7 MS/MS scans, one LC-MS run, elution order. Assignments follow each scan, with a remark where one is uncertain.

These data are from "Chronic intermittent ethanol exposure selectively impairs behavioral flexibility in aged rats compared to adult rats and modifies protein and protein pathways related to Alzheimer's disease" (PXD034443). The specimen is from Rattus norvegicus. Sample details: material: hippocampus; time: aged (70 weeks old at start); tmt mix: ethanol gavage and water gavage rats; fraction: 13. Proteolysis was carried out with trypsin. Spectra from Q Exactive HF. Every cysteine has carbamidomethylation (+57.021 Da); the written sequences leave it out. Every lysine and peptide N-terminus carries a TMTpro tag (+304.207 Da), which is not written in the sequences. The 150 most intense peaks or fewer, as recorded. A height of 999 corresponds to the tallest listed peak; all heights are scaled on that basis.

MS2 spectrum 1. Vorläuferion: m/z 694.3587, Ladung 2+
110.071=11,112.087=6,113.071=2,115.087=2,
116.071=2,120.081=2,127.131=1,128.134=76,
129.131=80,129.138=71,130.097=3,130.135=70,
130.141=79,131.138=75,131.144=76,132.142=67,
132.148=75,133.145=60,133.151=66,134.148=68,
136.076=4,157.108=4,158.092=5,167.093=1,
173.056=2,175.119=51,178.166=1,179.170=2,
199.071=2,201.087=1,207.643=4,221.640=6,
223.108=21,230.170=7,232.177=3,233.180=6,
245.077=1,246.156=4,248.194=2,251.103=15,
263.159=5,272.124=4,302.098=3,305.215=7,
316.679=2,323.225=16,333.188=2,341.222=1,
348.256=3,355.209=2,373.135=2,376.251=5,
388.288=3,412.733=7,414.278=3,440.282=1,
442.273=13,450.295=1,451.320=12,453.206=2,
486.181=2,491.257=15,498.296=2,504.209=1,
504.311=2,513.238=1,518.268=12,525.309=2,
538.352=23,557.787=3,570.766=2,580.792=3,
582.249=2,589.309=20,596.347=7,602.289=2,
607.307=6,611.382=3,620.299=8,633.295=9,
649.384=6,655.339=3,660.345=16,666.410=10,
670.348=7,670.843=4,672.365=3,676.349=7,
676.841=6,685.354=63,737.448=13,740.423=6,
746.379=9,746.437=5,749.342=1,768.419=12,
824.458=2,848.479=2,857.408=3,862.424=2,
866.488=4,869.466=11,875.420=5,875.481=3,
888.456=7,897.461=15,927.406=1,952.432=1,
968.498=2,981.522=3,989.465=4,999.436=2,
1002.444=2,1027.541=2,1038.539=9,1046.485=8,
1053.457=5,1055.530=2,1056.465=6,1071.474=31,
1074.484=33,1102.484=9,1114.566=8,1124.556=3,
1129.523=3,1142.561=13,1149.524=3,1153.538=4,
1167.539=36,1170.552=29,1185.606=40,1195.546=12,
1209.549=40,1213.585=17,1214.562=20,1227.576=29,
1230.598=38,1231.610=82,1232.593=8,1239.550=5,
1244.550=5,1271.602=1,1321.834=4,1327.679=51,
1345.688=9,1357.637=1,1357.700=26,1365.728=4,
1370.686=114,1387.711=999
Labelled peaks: 175.119: y1; 246.156: y2; 333.188: y3; 491.257: y5; 620.299: y6; 376.251: b1; 504.311: b2; 768.419: b4; 897.461: b5; 968.498: b6; 1055.530: b7; 1142.561: b8; 157.108: y1-H2O; 158.092: y1-NH3; 602.289: y6-H2O; 1124.556: b8-H2O; 348.256: a1; 740.423: a4; 869.466: a5; 1027.541: a7; 1114.566: a8; 685.354: precursor-H2O^2; 1387.711: precursor; 112.087: Imm-R-NH3; 305.215: tag ion; 127.131: reporter; 128.134: reporter; 129.131: reporter; 129.138: reporter; 130.135: reporter; 130.141: reporter; 131.138: reporter; 131.144: reporter; 132.142: reporter; 132.148: reporter; 133.145: reporter; 133.151: reporter; 134.148: reporter
Candidates, best first:
1. AQLEEASSAR plus a sodium ion in place of a proton (+21.982 Da), site not determined: possible, 40%
Precursor neutral mass: 1386.703 Da

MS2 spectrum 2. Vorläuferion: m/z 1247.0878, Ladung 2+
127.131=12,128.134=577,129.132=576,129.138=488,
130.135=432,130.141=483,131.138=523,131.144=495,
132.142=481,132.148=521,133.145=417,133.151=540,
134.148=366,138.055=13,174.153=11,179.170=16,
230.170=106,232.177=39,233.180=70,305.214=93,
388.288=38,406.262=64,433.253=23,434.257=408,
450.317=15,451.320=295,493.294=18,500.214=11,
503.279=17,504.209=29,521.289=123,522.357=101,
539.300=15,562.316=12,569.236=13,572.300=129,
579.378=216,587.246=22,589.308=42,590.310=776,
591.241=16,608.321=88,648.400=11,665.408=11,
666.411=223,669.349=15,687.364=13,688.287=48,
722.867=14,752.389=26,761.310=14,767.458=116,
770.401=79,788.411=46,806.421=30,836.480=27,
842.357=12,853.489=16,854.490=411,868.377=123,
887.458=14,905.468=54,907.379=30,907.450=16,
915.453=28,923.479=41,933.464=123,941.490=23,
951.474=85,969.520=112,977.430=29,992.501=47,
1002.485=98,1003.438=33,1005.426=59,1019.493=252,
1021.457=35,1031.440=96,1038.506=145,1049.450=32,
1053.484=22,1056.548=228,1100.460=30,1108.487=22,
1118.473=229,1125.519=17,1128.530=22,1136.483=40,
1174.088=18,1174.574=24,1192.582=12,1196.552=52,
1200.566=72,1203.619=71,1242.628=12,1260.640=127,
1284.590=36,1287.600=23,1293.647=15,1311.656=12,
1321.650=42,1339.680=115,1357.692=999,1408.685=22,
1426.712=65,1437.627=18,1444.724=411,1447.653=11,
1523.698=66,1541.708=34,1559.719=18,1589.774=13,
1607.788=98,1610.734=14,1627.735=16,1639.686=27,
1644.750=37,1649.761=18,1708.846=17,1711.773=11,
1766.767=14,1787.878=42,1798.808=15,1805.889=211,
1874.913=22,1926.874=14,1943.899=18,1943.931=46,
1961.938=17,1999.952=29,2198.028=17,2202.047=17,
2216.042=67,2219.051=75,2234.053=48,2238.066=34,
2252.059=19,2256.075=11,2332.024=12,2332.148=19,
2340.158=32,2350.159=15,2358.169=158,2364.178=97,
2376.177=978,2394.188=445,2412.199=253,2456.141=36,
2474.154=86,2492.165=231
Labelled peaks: 451.320: y1; 522.357: y2; 579.378: y3; 666.411: y4; 767.458: y5; 854.490: y6; 969.520: y7; 1056.548: y8; 1203.619: y9; 1260.640: y10; 1357.692: y11; 1444.724: y12; 722.867: y12^2; 1607.788: y13; 1708.846: y14; 1805.889: y15; 434.257: b1; 521.289: b2; 688.287: b3; 1049.450: b6; 1136.483: b7; 1437.627: b10; 1639.686: b12; 648.400: y4-H2O; 836.480: y6-H2O; 1242.628: y10-H2O; 1339.680: y11-H2O; 1426.712: y12-H2O; 1589.774: y13-H2O; 1787.878: y15-H2O; 1874.913: y16-H3PO4; 1961.938: y17-H3PO4; 1021.457: y17-H2O^2; 503.279: b2-H2O; 590.310: b3-H3PO4; 687.364: b4-H3PO4; 788.411: b5-H3PO4; 868.377: b5-H2O; 951.474: b6-H3PO4; 1031.440: b6-H2O; 1038.506: b7-H3PO4; 1118.473: b7-H2O; 1192.582: b9-H3PO4; 1541.708: b12-H3PO4; 406.262: a1; 493.294: a2; 1108.487: a7; 504.209: int PGFSD; 591.241: int PGFSDS; 305.214: tag ion; 127.131: reporter; 128.134: reporter; 129.132: reporter; 129.138: reporter; 130.135: reporter; 130.141: reporter; 131.138: reporter; 131.144: reporter; 132.142: reporter; 132.148: reporter; 133.145: reporter; 133.151: reporter; 134.148: reporter
Candidates, best first:
1. ESS(+79.97)PTYSPGFSDSTSGAK: confident, 99%
Mass error: +0.2 ppm
Cleavages seen: 17 of 17
Precursor neutral mass: 2492.161 Da

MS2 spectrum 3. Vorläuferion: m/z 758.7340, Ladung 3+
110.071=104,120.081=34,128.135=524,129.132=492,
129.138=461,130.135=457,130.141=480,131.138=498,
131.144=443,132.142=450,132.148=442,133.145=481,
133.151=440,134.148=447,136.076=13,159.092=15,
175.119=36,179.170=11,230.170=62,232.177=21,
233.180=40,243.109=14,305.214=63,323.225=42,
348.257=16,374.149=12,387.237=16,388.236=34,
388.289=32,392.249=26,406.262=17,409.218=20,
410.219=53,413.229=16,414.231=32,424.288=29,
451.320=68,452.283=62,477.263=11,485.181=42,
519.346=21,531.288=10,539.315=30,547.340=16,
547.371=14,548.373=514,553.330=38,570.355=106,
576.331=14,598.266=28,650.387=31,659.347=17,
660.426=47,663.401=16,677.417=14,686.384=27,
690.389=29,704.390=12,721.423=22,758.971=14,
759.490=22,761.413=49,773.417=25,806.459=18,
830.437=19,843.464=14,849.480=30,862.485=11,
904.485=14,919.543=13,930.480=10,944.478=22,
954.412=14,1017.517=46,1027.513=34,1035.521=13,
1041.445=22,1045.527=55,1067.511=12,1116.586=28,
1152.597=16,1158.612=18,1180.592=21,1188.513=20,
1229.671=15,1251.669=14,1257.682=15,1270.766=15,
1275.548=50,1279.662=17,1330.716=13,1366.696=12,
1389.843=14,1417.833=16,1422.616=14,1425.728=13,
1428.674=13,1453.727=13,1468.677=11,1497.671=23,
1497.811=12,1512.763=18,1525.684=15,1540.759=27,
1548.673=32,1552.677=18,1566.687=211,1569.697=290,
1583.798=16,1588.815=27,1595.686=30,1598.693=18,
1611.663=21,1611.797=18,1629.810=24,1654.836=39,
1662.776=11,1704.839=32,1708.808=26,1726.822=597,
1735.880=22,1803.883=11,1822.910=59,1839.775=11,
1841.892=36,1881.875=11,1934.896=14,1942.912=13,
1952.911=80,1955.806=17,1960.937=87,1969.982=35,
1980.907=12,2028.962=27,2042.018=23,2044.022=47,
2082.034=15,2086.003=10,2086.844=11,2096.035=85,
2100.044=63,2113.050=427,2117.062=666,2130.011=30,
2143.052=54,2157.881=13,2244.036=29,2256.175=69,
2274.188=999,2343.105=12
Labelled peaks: none made
Candidates, best first: no reliable match
Precursor neutral mass: 2273.180 Da

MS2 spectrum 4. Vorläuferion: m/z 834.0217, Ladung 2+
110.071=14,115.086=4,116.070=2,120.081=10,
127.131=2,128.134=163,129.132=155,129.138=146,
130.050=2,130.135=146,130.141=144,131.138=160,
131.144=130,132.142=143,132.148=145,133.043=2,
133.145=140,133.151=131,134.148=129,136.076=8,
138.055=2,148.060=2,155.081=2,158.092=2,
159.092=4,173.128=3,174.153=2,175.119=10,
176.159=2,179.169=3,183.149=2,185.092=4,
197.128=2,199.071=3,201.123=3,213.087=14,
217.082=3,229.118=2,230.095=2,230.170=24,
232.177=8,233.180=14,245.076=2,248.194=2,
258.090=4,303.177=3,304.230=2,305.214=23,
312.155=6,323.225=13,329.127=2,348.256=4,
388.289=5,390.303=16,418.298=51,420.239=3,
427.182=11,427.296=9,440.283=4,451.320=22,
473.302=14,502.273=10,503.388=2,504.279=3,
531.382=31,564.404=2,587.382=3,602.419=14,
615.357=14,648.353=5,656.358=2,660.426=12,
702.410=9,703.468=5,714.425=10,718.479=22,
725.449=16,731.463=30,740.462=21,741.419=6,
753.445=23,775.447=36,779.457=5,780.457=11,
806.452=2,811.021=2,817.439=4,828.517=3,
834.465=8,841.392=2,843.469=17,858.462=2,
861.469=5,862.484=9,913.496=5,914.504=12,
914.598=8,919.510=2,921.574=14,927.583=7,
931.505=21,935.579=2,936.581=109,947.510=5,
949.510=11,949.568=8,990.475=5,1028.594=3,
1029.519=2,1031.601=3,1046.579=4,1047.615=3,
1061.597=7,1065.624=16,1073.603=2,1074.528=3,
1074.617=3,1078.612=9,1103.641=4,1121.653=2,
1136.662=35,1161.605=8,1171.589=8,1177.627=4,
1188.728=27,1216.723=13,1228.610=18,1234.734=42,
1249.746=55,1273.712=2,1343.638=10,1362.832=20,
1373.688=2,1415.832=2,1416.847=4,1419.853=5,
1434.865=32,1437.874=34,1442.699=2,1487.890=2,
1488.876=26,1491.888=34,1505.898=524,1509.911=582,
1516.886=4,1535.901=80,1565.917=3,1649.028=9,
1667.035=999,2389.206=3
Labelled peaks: 451.320: y1; 564.404: y2; 718.479: y4; 914.598: y6; 1065.624: y7; 1136.662: y8; 1249.746: y9; 418.298: b1; 531.382: b2; 602.419: b3; 753.445: b4; 949.568: b6; 1103.641: b8; 1216.723: b9; 1047.615: y7-H2O; 390.303: a1; 503.388: a2; 725.449: a4; 921.574: a6; 1188.728: a9; 1667.035: precursor; 305.214: tag ion; 127.131: reporter; 128.134: reporter; 129.132: reporter; 129.138: reporter; 130.135: reporter; 130.141: reporter; 131.138: reporter; 131.144: reporter; 132.142: reporter; 132.148: reporter; 133.145: reporter; 133.151: reporter; 134.148: reporter
Candidates, best first:
1. LLAEPVPGIK with a sodium ion in place of a proton (+21.982 Da); the site is not settled: possible, 40%
2. LALEELRSK: unlikely, 5%
Precursor neutral mass: 1666.029 Da

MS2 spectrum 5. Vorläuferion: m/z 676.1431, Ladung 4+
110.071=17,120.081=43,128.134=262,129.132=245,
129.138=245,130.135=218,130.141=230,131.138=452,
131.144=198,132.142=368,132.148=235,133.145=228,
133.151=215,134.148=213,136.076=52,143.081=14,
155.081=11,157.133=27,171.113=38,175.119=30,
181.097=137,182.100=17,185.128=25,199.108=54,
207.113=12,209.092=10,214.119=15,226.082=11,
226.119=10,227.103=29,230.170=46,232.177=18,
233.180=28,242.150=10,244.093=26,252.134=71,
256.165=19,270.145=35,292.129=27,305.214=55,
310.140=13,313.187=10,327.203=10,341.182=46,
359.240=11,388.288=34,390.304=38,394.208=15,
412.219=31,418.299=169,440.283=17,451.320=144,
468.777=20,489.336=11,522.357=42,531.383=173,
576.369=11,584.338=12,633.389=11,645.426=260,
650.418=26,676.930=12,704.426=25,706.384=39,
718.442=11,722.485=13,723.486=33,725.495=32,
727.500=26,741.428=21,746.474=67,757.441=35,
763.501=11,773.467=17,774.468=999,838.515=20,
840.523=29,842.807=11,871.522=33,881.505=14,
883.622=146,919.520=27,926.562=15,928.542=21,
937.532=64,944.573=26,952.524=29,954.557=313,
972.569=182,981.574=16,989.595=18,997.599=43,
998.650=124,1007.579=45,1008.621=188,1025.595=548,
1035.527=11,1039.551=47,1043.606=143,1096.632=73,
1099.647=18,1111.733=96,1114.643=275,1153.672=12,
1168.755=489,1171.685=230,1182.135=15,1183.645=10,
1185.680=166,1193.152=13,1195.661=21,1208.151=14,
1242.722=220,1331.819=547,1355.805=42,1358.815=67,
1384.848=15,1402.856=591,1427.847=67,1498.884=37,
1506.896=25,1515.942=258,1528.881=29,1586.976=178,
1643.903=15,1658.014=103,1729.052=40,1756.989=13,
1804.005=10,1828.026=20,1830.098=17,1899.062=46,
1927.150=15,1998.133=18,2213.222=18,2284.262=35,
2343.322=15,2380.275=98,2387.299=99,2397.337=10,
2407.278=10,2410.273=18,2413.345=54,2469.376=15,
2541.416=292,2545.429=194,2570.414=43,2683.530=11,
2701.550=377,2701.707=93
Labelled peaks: 175.119: y1; 359.240: y3; 741.428: y7; 1506.896: y11; 1643.903: y12; 1756.989: y13; 1828.026: y14; 1899.062: y15; 1998.133: y16; 2213.222: y18; 2284.262: y19; 418.299: b1; 489.336: b2; 576.369: b3; 704.426: b4; 1195.661: b9; 2343.322: b17; 928.542: b7-NH3; 2397.337: b18-NH3; 390.304: a1; 2701.550: precursor; 136.076: Imm-Y; 305.214: tag ion; 128.134: reporter; 129.132: reporter; 129.138: reporter; 130.135: reporter; 130.141: reporter; 131.138: reporter; 131.144: reporter; 132.142: reporter; 132.148: reporter; 133.145: reporter; 133.151: reporter; 134.148: reporter
Candidates, best first:
1. IASQVAALDLGYKPGVEAIR with a sodium ion in place of a proton (+21.982 Da); the site is not settled: possible, 40%
Precursor neutral mass: 2700.543 Da

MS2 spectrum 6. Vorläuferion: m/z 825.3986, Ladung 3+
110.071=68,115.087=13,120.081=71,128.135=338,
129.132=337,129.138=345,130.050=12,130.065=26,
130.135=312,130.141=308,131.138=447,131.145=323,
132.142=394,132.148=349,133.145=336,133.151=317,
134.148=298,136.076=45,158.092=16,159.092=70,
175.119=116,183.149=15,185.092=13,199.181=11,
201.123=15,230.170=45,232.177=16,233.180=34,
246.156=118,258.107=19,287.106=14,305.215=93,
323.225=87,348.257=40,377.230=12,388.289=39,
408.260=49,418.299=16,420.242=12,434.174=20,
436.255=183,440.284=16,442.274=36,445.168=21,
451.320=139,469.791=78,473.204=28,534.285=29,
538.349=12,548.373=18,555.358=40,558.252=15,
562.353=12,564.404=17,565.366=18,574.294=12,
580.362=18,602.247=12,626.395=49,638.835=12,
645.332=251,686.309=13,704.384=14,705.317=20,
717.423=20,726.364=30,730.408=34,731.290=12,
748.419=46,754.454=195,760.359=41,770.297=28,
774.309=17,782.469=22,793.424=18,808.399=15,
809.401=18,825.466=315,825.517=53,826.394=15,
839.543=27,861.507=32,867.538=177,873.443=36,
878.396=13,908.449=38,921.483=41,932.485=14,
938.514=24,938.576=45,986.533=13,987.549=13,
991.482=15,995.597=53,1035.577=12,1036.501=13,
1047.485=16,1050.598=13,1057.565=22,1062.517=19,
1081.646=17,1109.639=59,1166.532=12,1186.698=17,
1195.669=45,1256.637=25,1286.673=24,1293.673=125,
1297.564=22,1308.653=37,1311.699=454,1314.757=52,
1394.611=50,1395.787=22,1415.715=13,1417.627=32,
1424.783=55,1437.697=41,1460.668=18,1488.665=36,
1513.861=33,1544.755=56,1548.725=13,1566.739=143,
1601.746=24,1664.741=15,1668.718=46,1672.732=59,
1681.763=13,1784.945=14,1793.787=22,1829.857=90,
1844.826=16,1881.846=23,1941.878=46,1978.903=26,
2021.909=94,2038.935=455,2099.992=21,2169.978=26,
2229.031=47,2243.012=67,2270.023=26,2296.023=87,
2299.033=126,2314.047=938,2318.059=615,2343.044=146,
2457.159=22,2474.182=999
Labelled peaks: 175.119: y1; 246.156: y2; 574.294: y5; 645.332: y6; 760.359: y7; 873.443: y8; 986.533: y9; 1057.565: y10; 1286.673: y12; 1437.697: y13; 1566.739: y14; 1681.763: y15; 1844.826: y16; 1941.878: y17; 2038.935: y18; 436.255: b1; 793.424: b4; 908.449: b5; 1417.627: b9; 1488.665: b10; 1601.746: b11; 1829.857: b13; 2099.992: b16; 2229.031: b17; 158.092: y1-NH3; 1548.725: y14-H2O; 1664.741: y15-NH3; 2021.909: y18-NH3; 408.260: a1; 1460.668: a10; 2474.182: precursor; 258.107: int DAA; 473.204: int PPYD; 602.247: int PPYDE; 136.076: Imm-Y; 305.215: tag ion; 128.135: reporter; 129.132: reporter; 129.138: reporter; 130.135: reporter; 130.141: reporter; 131.138: reporter; 131.145: reporter; 132.142: reporter; 132.148: reporter; 133.145: reporter; 133.151: reporter; 134.148: reporter
Candidates, best first:
1. MPPYDEETQAIIDAAQEAR with a sodium ion in place of a proton (+21.982 Da) (unlocalised): probable, 90%
Precursor neutral mass: 2473.174 Da

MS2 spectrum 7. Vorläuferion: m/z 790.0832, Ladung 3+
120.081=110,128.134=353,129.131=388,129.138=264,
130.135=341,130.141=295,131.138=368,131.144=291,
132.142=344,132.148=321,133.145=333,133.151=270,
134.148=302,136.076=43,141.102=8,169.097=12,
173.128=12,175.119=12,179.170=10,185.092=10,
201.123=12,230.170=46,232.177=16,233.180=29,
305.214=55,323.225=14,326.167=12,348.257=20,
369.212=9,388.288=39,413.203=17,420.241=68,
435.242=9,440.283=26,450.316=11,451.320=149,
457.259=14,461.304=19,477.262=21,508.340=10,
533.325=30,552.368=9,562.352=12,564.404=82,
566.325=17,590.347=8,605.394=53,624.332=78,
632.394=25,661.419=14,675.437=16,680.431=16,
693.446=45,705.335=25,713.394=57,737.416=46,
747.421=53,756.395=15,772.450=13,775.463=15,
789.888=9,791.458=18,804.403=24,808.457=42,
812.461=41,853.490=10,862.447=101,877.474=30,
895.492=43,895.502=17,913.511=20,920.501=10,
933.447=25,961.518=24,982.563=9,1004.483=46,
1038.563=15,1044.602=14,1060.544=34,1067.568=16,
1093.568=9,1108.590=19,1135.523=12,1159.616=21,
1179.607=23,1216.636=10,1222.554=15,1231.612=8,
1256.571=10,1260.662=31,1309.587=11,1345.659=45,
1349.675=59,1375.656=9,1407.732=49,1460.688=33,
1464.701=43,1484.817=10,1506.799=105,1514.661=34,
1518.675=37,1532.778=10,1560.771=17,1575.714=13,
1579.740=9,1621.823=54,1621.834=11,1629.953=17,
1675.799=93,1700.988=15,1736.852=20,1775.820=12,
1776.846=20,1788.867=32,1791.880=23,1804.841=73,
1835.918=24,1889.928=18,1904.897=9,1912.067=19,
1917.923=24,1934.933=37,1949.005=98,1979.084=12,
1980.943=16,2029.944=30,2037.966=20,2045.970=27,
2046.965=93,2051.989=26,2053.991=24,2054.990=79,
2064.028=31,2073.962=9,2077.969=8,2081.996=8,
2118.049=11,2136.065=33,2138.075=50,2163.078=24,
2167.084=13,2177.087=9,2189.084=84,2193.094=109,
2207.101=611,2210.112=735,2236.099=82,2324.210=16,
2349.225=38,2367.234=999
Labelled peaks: 451.320: y1; 564.404: y2; 693.446: y3; 1060.544: y6; 1159.616: y7; 1260.662: y8; 1407.732: y9; 1506.799: y10; 1621.823: y11; 1736.852: y12; 1835.918: y13; 1949.005: y14; 420.241: b1; 533.325: b2; 632.394: b3; 747.421: b4; 862.447: b5; 961.518: b6; 1108.590: b7; 1560.771: b11; 1675.799: b12; 1804.841: b13; 1917.923: b14; 675.437: y3-H2O; 1532.778: a11; 1776.846: a13; 1889.928: a14; 120.081: Imm-F; 305.214: tag ion; 128.134: reporter; 129.131: reporter; 129.138: reporter; 130.135: reporter; 130.141: reporter; 131.138: reporter; 131.144: reporter; 132.142: reporter; 132.148: reporter; 133.145: reporter; 133.151: reporter; 134.148: reporter
Candidates, best first:
1. DLVDDVFTVTEDEIK and a sodium ion in place of a proton (+21.982 Da), position not fixed by the fragments: probable, 90%
Precursor neutral mass: 2367.228 Da